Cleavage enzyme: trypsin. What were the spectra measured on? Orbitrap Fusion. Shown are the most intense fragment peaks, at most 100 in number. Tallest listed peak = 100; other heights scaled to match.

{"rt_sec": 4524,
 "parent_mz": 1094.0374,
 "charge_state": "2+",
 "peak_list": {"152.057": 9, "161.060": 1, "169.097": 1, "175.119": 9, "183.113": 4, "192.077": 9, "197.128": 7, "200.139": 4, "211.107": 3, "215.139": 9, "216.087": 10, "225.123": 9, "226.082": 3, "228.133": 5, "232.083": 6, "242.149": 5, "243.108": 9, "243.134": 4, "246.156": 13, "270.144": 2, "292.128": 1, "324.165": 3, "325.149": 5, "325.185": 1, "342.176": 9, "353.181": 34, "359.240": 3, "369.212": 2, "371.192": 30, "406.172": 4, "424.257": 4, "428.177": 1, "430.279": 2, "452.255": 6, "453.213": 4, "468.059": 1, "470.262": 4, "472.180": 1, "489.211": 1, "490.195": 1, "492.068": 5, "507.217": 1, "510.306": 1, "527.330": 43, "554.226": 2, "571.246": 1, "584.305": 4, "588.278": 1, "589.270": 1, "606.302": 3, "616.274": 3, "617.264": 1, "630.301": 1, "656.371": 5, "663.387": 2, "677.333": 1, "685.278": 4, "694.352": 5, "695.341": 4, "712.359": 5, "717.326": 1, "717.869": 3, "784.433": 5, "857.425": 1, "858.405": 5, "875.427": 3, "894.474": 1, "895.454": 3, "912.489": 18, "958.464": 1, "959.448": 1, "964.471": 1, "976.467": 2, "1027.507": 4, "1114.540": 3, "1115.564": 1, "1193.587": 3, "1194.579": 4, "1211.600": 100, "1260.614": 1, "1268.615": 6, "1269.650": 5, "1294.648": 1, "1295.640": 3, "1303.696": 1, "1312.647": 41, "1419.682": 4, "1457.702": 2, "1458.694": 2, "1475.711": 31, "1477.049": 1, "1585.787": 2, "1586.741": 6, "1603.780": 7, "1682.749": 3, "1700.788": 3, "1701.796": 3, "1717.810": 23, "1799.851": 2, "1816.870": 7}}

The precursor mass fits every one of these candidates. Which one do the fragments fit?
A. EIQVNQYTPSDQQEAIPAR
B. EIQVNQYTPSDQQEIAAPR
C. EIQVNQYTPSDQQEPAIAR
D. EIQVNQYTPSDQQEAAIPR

C
Matches among the b and y ions: 22 for A, 21 for B, 24 for C and 21 for D.

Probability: 0.99
Annotated peaks: 169.097 (int(PA)); 175.119 (y1); 200.139 (int(QV-CO)); 215.139 (a2); 225.123 (b2-H2O); 228.133 (int(QV)); 242.149 (int(IQ)); 243.108 (int(NQ)); 243.134 (b2); 246.156 (y2); 292.128 (int(QY)); 342.176 (int(QVN)); 353.181 (b3-H2O); 359.240 (y3); 371.192 (b3); 406.172 (int(NQY)); 428.177 (int(PSDQ)); 430.279 (y4); 452.255 (b4-H2O); 470.262 (b4); 507.217 (int(NQYT)); 510.306 (y5-NH3); 527.330 (y5); 584.305 (b5); 606.302 (y11(2+)); 656.371 (y6); 685.278 (int(PSDQQE)); 694.352 (b6-H2O); 695.341 (b6-NH3); 712.359 (b6); 784.433 (y7); 857.425 (b7-H2O); 858.405 (b7-NH3); 875.427 (b7); 894.474 (y8-H2O); 895.454 (y8-NH3); 912.489 (y8); 958.464 (b8-H2O); 959.448 (b8-NH3); 964.471 (y17-NH3(2+)); 976.467 (b8); 1027.507 (y9); 1114.540 (y10); 1193.587 (y11-H2O); 1194.579 (y11-NH3); 1211.600 (y11); 1294.648 (y12-H2O); 1312.647 (y12); 1457.702 (y13-H2O); 1458.694 (y13-NH3); 1475.711 (y13); 1586.741 (y14-NH3); 1603.780 (y14); 1700.788 (y15-NH3); 1701.796 (y15-NH3 M+1); 1717.810 (y15); 1799.851 (y16-NH3); 1816.870 (y16)